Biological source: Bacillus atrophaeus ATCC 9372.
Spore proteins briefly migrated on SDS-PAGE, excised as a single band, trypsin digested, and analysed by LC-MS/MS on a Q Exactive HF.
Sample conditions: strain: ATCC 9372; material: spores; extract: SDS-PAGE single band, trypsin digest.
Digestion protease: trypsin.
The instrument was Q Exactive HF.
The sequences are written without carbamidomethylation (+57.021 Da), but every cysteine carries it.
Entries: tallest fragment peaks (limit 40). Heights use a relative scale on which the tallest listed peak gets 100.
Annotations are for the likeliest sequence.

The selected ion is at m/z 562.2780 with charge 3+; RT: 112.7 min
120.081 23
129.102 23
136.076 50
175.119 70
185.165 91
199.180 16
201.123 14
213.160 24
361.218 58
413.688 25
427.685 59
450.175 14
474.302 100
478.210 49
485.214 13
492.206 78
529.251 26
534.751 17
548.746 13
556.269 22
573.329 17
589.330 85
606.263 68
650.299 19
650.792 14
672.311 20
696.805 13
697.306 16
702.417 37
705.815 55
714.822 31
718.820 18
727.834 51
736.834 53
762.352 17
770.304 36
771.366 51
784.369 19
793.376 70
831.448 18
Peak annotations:
* 175.119 = y1
* 185.165 = a2
* 201.123 = LS internal
* 213.160 = b2
* 361.218 = y3
* 474.302 = y4
* 529.251 = y13^3+
* 556.269 = y9^2+
* 589.330 = y5
* 672.311 = y11^2+
* 702.417 = y6
* 727.834 = y12-H2O^2+
* 736.834 = y12^2+
* 784.369 = y13-H2O^2+
* 793.376 = y13^2+
* 831.448 = y7
Assignment: VLEMTIEELDLSVR with a calcium ion in place of two protons (+37.947 Da) (unlocalised) (fairly confident, 90%)
From protein: DNA-directed RNA polymerase subunit alpha (rpoA, A0ABM5M3N7) | Residues: 248-261 | Observed mass: 1683.812 Da